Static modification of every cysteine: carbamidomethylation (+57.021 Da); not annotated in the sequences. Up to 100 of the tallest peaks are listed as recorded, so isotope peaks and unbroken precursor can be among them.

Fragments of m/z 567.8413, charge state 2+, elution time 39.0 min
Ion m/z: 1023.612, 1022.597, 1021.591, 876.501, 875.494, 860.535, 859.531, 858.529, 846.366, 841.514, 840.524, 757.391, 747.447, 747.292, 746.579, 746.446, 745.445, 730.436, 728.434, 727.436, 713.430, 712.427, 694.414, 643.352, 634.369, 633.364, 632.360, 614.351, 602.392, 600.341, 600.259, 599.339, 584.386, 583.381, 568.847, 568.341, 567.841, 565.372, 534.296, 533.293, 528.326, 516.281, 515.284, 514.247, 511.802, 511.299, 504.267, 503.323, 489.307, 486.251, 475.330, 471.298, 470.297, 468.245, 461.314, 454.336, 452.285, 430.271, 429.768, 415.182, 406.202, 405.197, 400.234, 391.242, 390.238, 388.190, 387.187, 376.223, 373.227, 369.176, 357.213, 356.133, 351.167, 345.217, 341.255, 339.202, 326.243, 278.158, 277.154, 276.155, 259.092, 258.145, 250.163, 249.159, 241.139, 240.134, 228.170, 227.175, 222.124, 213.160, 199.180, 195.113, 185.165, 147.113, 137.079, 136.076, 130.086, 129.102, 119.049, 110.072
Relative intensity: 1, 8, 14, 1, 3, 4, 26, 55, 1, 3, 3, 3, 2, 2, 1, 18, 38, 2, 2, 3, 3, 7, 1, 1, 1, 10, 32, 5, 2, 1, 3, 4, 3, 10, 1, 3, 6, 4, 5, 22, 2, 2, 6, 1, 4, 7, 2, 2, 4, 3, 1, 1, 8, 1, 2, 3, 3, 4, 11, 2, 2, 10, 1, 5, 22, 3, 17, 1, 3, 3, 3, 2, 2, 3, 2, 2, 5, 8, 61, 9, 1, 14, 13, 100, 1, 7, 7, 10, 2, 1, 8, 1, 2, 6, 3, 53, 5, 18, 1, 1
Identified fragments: 249.159 = a(2) | 277.154 = b(2) | 858.529 = y(7) | 136.076 = immonium Y | 745.445 = y(6) | 632.360 = y(5) | 859.531 = y(7) 13C | 533.293 = y(4) | 390.238 = b(3) | 746.446 = y(6) 13C | 129.102 = y(1)-H2O | 387.187 = y(3)-H2O | 1021.591 = y(8) | 258.145 = y(2)-H2O | 250.163 = a(2) 13C | 429.768 = y(7)++ | 227.175 = int. LL | 405.197 = y(3) | 633.364 = y(5) 13C | 276.155 = y(2) | 199.180 = int. LL-CO | 278.158 = b(2) 13C | 1022.597 = y(8) 13C | 470.297 = int. LVKE | 228.170 = int. VK | 511.299 = y(8)++ | 567.841 = p++ | 515.284 = y(4)-H2O | 147.113 = y(1) | 534.296 = y(4) 13C | 326.243 = int. LLV | 391.242 = b(3) 13C | 614.351 = y(5)-H2O | 130.086 = y(1)-NH3 | 511.802 = y(8)++ 13C | 430.271 = y(7)++ 13C | 860.535 = y(7) 13C2 | 489.307 = int. YLLV | 357.213 = int. VKE | 841.514 = b(7)-H2O | 727.436 = y(6)-H2O | 568.341 = p++ 13C | 388.190 = y(3)-H2O 13C | 137.079 = immonium Y 13C | 840.524 = y(7)-H2O | 373.227 = y(6)++ | 454.336 = int. LLVK | 747.447 = y(6) 13C2 | 185.165 = int. LV-CO | 728.434 = y(6)-H2O 13C | 503.323 = b(4) | 341.255 = int. LVK | 602.392 = b(5) | 406.202 = y(3) 13C | 339.202 = int. VKE-H2O | 213.160 = int. LV | 471.298 = int. LVKE 13C | 568.847 = p++ 13C2 | 475.330 = a(4) | 259.092 = int. EE | 634.369 = y(5) 13C2
Best match: IYLLVKEEK - confident
Mods: none
Elemental formula: C54H91N11O15
Protein match: Collectin-11 (COLEC11, Q9BWP8)
Protein positions: 153-161
Organism: Homo sapiens
Neutral mass: 1133.668 Da

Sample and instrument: The specimen is from Homo sapiens. Enzyme: trypsin. Peptide fragmentation: HCD.